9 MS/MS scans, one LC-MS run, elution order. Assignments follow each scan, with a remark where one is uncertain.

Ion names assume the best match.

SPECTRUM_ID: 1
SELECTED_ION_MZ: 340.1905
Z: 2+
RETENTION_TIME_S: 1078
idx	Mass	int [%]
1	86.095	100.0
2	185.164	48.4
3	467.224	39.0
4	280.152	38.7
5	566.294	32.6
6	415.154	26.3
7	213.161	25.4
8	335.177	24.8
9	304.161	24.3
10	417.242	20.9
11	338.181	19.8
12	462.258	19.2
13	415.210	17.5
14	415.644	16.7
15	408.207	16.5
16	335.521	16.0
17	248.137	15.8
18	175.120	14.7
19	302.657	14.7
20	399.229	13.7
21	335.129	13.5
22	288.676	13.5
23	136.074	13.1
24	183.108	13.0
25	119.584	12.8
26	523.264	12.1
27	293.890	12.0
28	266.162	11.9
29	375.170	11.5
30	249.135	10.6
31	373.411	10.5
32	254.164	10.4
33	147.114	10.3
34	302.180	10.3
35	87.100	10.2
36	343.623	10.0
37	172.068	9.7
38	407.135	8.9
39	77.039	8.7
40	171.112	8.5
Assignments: none made
What it could be: no confident match

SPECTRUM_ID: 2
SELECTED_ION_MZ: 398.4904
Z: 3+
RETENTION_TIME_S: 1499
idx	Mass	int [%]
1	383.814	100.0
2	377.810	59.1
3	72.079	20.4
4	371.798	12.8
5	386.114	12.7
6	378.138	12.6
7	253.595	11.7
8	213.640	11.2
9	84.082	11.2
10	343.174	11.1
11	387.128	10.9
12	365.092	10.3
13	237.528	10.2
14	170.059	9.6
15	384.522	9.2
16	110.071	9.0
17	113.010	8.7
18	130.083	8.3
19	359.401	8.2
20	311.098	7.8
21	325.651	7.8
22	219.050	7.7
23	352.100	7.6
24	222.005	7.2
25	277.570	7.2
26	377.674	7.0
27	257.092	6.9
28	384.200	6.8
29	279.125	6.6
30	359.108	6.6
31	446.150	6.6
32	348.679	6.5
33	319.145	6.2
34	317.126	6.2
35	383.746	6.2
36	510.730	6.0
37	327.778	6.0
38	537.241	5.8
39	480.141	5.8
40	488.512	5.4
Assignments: none made
What it could be: unknown

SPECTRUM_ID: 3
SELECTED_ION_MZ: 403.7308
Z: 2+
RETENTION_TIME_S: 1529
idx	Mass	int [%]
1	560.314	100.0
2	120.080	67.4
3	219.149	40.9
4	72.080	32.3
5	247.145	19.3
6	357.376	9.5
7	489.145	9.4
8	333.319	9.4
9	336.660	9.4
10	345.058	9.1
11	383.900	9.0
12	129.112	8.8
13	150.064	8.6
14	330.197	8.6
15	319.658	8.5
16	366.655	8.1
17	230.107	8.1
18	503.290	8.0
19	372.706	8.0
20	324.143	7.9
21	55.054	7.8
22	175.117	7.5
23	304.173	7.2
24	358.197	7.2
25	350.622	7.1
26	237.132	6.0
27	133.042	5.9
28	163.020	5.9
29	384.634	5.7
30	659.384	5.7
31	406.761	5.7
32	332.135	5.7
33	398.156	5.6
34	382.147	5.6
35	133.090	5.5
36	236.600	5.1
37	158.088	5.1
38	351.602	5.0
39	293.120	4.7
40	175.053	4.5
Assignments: 175.117 [y(1) +R]; 503.290 [y(4) +VTQ]; 560.314 [y(5) +G]; 659.384 [y(6) +V]; 330.197 [y(6)(2+)]; 247.145 [b(2) +FV]; 219.149 [a(2)]; 72.080 [imm V]; 120.080 [imm F]
What it could be:
1) FVGVTQR (low, 40%)
2) something else (low, 60%)

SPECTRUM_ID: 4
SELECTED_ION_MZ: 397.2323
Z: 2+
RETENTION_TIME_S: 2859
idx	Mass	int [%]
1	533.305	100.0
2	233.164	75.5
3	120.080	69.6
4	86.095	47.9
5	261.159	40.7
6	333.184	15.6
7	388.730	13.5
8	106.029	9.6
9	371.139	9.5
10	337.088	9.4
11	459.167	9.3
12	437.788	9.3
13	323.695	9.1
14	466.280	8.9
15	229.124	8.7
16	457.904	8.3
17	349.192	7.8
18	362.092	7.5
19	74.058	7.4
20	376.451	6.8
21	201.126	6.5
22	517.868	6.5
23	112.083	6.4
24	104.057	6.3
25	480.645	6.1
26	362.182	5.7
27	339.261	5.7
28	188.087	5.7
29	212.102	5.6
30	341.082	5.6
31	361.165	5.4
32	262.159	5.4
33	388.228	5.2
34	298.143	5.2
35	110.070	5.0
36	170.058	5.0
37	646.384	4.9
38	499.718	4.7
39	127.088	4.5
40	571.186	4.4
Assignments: none made
What it could be: unidentified

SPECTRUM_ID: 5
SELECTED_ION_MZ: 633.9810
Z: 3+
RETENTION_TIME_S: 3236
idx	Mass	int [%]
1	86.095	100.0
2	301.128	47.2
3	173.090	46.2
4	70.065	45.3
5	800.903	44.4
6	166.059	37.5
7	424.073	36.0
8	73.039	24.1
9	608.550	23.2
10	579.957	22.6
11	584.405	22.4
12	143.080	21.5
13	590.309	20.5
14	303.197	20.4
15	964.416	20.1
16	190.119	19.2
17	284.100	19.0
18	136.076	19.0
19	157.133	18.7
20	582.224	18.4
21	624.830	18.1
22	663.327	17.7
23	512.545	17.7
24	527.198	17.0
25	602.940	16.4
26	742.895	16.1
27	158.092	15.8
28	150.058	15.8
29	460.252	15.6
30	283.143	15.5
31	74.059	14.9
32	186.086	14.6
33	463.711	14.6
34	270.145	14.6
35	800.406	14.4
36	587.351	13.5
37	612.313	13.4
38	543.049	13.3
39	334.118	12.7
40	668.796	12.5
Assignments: 460.252 [y(4)]; 742.895 [y(13)(2+)]; 800.406 [y(14)(2+) +D]; 301.128 [b(2) +YH]; 663.327 [b(11)(2+)]; 158.092 [y(1)-NH3]; 70.065 [imm P]; 86.095 [imm L/I]; 136.076 [imm Y]
What it could be:
1) YHDVLPLRDTDDLGDR (medium, 65%)
2) something else (very low, 35%)

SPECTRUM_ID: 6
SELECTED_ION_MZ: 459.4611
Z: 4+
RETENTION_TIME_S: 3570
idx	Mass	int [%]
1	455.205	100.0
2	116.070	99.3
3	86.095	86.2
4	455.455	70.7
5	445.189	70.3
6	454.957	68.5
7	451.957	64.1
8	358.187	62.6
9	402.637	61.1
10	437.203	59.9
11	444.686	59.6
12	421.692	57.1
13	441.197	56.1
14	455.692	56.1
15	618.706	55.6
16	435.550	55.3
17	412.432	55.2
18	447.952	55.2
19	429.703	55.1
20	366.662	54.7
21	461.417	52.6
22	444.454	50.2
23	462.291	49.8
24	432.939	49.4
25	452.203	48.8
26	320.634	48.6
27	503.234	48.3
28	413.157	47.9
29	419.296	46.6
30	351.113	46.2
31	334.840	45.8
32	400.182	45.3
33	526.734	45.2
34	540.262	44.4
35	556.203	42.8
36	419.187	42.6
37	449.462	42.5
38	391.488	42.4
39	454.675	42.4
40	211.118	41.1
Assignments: none made
What it could be: unknown

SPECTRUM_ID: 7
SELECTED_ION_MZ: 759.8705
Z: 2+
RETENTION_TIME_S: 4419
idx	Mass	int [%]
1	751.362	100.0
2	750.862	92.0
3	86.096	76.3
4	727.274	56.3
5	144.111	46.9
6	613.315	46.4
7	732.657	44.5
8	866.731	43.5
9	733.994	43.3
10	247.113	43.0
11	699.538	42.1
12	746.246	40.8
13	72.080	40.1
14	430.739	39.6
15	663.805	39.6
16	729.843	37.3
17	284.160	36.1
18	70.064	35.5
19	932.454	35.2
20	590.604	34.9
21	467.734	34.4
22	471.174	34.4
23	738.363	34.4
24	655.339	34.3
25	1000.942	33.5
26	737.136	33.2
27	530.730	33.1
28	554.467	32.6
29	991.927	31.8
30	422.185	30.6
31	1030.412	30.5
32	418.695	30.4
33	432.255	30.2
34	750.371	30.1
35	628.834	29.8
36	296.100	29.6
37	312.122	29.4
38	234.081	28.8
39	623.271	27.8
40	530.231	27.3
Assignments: none made
What it could be: unknown

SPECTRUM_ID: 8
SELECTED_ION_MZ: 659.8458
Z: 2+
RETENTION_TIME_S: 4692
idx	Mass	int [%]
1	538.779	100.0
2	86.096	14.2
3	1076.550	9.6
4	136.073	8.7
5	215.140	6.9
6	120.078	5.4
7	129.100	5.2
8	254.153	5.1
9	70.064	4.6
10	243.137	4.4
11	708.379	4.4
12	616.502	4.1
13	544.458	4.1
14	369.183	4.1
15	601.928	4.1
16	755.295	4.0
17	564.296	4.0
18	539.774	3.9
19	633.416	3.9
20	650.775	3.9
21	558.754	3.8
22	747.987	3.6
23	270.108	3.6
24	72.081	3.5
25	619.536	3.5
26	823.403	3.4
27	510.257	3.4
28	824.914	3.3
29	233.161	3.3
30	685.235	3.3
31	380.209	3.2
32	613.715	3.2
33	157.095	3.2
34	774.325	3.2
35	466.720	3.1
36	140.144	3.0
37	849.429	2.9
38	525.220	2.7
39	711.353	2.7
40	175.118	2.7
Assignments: 175.118 [y(1) +R]; 708.379 [y(5)]; 823.403 [y(6) +D]; 1076.550 [y(9) +PGV]; 538.779 [y(9)(2+)]; 243.137 [b(2) +LE]; 215.140 [a(2)]; 129.100 [int. GV-CO]; 157.095 [int. GV]; 70.064 [imm P]; 72.081 [imm V]; 86.096 [imm L/I]; 120.078 [imm F]
What it could be:
1) LEPGVDC(cam)LIFR (low, 45%)
2) something else (low, 55%)

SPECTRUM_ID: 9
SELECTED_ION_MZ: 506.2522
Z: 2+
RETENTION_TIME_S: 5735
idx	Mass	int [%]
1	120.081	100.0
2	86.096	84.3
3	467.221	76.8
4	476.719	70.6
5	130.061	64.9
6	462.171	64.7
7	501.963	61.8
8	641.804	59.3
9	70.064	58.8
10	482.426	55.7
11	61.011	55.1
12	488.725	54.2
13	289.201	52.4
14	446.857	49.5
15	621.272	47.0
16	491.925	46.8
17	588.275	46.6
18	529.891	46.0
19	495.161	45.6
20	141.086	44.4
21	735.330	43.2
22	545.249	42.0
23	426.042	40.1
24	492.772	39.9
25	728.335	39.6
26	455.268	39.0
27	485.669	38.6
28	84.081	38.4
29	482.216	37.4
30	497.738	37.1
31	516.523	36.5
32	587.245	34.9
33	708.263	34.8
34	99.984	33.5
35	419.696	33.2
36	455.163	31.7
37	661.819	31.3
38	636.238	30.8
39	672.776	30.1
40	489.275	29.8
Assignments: none made
What it could be: no confident match

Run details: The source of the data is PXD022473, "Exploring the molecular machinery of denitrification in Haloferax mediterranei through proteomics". The sample is from Haloferax mediterranei ATCC 33500. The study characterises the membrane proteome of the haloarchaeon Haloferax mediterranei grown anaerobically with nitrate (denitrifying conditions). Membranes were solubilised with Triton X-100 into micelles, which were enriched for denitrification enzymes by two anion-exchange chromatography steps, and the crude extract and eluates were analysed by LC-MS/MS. The sample: strain: R-4 (ATCC 33500); material: membrane fraction (detergent micelles); genotype: wild type; treatment: anaerobic with 50 mM nitrate (denitrifying); time: 6 days anaerobic incubation; medium: 20% salt water with 0.5% yeast extract; extract: Triton X-100 solubilised membrane proteins; method: reversed-phase peptide LC, positive ESI QTOF, Auto MS/MS. Proteins were proteolysed with trypsin. Fragmented using CID.